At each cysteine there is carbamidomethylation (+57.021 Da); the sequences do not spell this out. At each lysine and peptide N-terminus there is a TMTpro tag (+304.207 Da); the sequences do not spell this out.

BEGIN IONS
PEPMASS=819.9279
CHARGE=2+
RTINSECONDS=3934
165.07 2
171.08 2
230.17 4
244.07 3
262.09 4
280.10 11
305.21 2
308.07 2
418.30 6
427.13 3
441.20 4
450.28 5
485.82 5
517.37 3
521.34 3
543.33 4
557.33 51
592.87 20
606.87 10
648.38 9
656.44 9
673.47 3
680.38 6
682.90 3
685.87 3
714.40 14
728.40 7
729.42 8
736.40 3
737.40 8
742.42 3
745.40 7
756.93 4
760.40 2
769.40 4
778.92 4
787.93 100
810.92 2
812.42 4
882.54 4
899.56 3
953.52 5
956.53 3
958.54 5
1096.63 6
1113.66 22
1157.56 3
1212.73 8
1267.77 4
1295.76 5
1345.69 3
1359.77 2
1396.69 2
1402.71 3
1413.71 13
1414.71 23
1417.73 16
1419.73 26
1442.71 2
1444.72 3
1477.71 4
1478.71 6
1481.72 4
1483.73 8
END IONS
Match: LVRPEVDVM[+15.9949]CT
Est. probability: 99%
Alternatives: none found
Modified residues: oxidation on M9
Elemental formula: C63[13C]7H120N16[15N]2O22S2
Calculated mass: 1637.8442 Da
Bond coverage: 8 of 10
Taxon: Homo sapiens
Assigned peaks: {"787.93": "p-CH4SO^2", "557.33": "b7^2", "1113.66": "b7", "280.10": "y2", "606.87": "b8^2", "656.44": "b3-NH3", "1212.73": "b8", "680.38": "b9^2", "1096.63": "b7-NH3", "418.30": "b1", "450.28": "b5^2", "1295.76": "b9-CH4SO", "262.09": "y2-H2O", "882.54": "b5-NH3", "441.20": "internal PEVD", "517.37": "b2", "673.47": "b3", "899.56": "b5", "1157.56": "y10-CH4SO", "427.13": "y3", "760.40": "b10^2", "305.21": "tag ion", "810.92": "p-H2O^2", "1359.77": "b9"}

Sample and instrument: Sample species: Homo sapiens. Proteins were cut into peptides with trypsin. Instrument and fragmentation method: Orbitrap Exploris 480, HCD.